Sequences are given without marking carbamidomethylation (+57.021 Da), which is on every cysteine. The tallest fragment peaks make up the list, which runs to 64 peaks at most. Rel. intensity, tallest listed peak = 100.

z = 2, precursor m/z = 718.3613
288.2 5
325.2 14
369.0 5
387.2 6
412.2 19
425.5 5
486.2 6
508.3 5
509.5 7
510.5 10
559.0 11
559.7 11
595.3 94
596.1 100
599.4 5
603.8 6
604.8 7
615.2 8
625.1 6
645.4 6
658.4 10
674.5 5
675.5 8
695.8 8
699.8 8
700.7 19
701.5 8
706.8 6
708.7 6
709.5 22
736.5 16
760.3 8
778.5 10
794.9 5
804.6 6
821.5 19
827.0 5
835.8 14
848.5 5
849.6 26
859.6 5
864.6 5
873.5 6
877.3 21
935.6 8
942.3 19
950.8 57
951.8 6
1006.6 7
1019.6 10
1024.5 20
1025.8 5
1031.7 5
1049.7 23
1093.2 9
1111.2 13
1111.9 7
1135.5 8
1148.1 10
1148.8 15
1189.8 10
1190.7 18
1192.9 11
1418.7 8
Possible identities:
1) SEAVVEYVFSGSR[Label:13C(6)], very strong
Modifications: a heavy SILAC label on R13 | Error: -0.4 ppm | Cleavages seen: 8 of 12 | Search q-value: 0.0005 | Source protein: Staphylococcal nuclease domain-containing protein 1 (Snd1, Q78PY7) | Location: 527-539 | Taxon: Mus musculus | Order taken from the database: S1-A3, G11-R13
Interpreted peaks: {"325.2": "y3", "412.2": "y4", "658.4": "y6", "821.5": "y7", "950.8": "y8", "1049.7": "y9", "1148.8": "y10", "288.2": "b3", "387.2": "b4", "486.2": "b5", "615.2": "b6", "778.5": "b7", "877.3": "b8", "1024.5": "b9", "760.3": "b7-H2O", "859.6": "b8-H2O", "1006.6": "b9-H2O", "849.6": "a8", "709.5": "precursor-H2O^2", "951.8": "y8 isotope"}

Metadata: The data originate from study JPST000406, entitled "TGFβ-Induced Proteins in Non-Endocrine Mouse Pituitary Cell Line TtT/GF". Species: Mus musculus. Recorded for this sample: strain: TtT/GF; material: cultured cells; silac mix: vehicle (light) and SB431542 TGFβ receptor I inhibitor (heavy); fraction: fraction 4. Digested with trypsin. The instrument was LTQ Orbitrap. Fragment masses are of low resolution, good to about 0.5 m/z.